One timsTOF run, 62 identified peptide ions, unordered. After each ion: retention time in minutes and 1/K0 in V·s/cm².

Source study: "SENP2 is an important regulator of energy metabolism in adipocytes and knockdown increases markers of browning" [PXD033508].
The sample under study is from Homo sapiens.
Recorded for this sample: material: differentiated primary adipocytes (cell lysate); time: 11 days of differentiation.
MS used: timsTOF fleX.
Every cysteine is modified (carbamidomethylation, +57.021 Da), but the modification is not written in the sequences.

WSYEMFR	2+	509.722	44.8	0.809
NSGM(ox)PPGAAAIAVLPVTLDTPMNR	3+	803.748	62.1	1.028
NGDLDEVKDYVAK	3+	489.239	25.6	0.815
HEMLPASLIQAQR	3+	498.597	32.6	0.812
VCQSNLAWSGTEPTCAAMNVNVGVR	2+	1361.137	44.6	1.316
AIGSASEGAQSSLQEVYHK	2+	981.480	21.3	1.250
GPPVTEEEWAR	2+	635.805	22.2	0.909
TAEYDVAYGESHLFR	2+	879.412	39.0	1.148
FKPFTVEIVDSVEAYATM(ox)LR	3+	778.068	79.9	0.936
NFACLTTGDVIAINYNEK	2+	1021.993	51.8	1.140
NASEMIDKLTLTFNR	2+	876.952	55.7	1.093
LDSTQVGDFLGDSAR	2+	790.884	42.1	1.003
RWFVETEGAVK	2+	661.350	26.3	0.934
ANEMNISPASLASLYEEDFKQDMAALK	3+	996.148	79.4	1.053
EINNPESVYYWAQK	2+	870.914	43.1	1.049
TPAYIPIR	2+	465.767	24.8	0.818
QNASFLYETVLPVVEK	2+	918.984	64.1	1.098
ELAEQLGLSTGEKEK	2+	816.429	22.3	1.069
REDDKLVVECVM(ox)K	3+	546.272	9.6	0.822
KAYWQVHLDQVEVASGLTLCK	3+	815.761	51.6	0.934
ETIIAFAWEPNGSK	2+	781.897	56.1	1.003
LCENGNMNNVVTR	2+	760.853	11.0	0.978
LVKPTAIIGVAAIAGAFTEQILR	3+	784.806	80.5	0.959
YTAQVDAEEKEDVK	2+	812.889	6.5	1.076
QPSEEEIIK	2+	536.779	10.5	0.863
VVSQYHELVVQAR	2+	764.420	18.1	1.014
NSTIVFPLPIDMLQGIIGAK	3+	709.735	80.8	0.922
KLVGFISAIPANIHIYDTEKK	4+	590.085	48.8	0.845
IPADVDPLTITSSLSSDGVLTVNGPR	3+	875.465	72.7	1.078
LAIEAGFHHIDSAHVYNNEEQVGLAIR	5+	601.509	40.2	0.877
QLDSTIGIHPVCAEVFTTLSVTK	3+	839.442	58.6	0.967
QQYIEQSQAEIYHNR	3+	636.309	16.6	0.878
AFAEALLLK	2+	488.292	46.6	0.824
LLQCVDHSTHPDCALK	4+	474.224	10.2	0.795
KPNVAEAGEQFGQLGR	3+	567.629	23.5	0.806
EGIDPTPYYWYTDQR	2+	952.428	49.3	1.101
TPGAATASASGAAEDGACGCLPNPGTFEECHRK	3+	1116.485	26.4	1.138
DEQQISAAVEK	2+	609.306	9.1	0.882
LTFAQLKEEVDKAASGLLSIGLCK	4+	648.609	79.8	0.912
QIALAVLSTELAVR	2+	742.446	67.0	0.987
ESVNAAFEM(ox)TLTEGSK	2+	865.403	41.9	1.049
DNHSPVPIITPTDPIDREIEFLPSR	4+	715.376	58.8	0.917
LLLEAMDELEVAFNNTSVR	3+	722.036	80.0	0.943
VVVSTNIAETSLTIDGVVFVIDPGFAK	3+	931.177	80.1	1.127
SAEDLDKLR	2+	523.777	8.5	0.835
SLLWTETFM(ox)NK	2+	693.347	50.0	0.955
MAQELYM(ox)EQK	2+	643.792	9.1	0.915
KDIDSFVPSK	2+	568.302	16.3	0.863
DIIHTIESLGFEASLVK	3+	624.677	80.2	0.873
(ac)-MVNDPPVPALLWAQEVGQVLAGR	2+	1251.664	82.0	1.320
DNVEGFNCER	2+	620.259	9.2	0.867
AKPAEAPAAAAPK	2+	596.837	4.6	0.876
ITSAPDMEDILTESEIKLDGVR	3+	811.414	67.1	0.929
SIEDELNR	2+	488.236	15.5	0.808
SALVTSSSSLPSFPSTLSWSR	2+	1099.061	61.2	1.214
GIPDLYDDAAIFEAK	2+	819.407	64.1	1.010
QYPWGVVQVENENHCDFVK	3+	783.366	44.6	0.907
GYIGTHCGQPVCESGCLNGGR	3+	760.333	13.9	0.868
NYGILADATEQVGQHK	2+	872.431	32.9	1.147
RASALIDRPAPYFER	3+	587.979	24.5	0.882
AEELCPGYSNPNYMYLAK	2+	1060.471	40.8	1.151
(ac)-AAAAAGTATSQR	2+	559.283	6.7	0.895